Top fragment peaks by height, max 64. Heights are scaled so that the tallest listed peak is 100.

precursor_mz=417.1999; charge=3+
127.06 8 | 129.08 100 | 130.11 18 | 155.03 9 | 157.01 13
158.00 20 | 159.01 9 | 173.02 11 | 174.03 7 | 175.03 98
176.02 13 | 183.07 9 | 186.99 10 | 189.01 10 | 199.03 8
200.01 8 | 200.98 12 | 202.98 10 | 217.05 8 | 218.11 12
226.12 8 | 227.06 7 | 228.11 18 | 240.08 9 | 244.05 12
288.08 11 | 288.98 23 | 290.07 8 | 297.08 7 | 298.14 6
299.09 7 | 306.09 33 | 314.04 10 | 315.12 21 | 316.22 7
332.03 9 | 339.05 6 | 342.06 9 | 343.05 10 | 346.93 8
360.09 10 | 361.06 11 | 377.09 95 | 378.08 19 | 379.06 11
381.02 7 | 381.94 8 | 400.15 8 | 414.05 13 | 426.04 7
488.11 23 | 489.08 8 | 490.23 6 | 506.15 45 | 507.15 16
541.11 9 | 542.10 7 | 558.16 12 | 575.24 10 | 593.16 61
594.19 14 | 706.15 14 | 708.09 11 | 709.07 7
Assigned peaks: y(1)-H2O+ at 157.01; y(1)-NH3+ at 158.00; y(1)+ at 175.03; b(2)+ at 228.11; y(2)-H2O+ or y(5)-H2O++ at 288.08; y(5)++ at 297.08; b(3)+ at 299.09; y(2)+ at 306.09; y(3)-NH3+ at 360.09; y(3)+ at 377.09; y(3)+ iso1 at 378.08; b(4)+ at 414.05; y(4)-H2O+ at 488.11; y(4)+ at 506.15; y(4)+ iso1 at 507.15; y(5)+ at 593.16; y(5)+ iso1 at 594.19
Suggested sequence: VKADQDSEAMR
Match confidence: almost certain, 99%
Theoretical neutral mass: 1248.5769 Da; Precursor mass error: +0.8 ppm; Explained intensity: 48%; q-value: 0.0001; Protein: Talin-2 (TLN2, Q9Y4G6); Precursor neutral mass: 1248.578 Da; Order taken from the database: V1-K2, Q5-D6

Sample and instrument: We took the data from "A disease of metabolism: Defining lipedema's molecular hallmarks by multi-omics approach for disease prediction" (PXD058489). Sampled organism(s): Homo sapiens. Recorded for this sample: run type: fraction series; material: subcutaneous adipose tissue; fraction: gel slice 1. enzyme=trypsin. Spectra from Orbitrap Fusion Lumos. Fragment tolerance: 0.5 m/z.